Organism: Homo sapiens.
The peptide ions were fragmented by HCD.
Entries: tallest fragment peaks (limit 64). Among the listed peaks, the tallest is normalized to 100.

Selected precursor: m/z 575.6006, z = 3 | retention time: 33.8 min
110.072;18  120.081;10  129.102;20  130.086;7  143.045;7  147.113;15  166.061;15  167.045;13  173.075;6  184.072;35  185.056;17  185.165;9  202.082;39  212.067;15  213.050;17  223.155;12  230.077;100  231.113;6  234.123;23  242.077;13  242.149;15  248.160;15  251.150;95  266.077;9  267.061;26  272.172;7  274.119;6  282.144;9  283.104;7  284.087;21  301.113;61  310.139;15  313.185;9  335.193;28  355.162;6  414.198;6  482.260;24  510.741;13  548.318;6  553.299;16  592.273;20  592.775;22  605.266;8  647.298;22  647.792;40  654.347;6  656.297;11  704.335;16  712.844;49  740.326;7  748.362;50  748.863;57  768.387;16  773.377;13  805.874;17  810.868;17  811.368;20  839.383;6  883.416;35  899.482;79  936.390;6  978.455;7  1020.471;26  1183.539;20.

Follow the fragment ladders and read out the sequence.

From precursor m/z 575.6006 and charge 3+, the neutral mass comes to 1723.780 Da.

Series: y; read from: C-terminus; start: water plus a proton (19.018):
y1 147.113: +128.095 = K
y2 248.160: +101.047 = T
y3 335.193: +87.033 = S
y4 482.260: +147.067 = F
y5 553.299: +71.039 = A
y6 654.347: +101.048 = T
y7 768.387: +114.040 = N
y8 883.416: +115.029 = perhaps D
y9 1020.471: +137.055 = H
y10 1183.539: +163.068 = Y
Whole peptide (MH+) minus the last y ion: 541.25 = a gap, left open

In the b series, reading runs from the N-terminus and begins at a proton (1.007):
b2 230.077: +229.070 = perhaps D + N (order unknown)
b3 301.113: +71.036 = A
b4 414.198: +113.085 = L/I

b 414.198 plus y 1183.539 differs from the neutral mass plus two protons by 128.06 = Q

What the steps support is {229.070}ALQYH{115.029}NTAFSTK; they leave the rest open. I and L are not distinguished.

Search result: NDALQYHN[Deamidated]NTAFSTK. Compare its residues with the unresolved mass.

229.070 = ND (calculated 229.070)
115.029 = N[Deamidated] (calculated 115.027)
Peptide mass: 1723.780 Da (calculated).

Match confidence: strong
Annotated peaks: 110.072 -> immonium H; 120.081 -> immonium F; 129.102 -> y(1)-H2O; 130.086 -> y(1)-NH3; 147.113 -> y(1); 202.082 -> a(2); 212.067 -> b(2)-H2O; 213.050 -> b(2)-NH3; 230.077 -> b(2); 242.149 -> LQ internal; 248.160 -> y(2); 283.104 -> b(3)-H2O; 284.087 -> b(3)-NH3; 301.113 -> b(3); 313.185 -> ALQ internal; 335.193 -> y(3); 414.198 -> b(4); 482.260 -> y(4); 510.741 -> y(9)^2; 553.299 -> y(5); 592.273 -> y(10)^2; 592.775 -> y(10)^2 isotope; 647.298 -> y(11)-H2O^2; 647.792 -> y(11)-NH3^2; 654.347 -> y(6); 656.297 -> y(11)^2; 704.335 -> y(12)-NH3^2; 712.844 -> y(12)^2; 748.362 -> y(13)^2; 748.863 -> y(13)^2 isotope; 768.387 -> y(7); 805.874 -> y(14)^2; 883.416 -> y(8); 1020.471 -> y(9); 1183.539 -> y(10)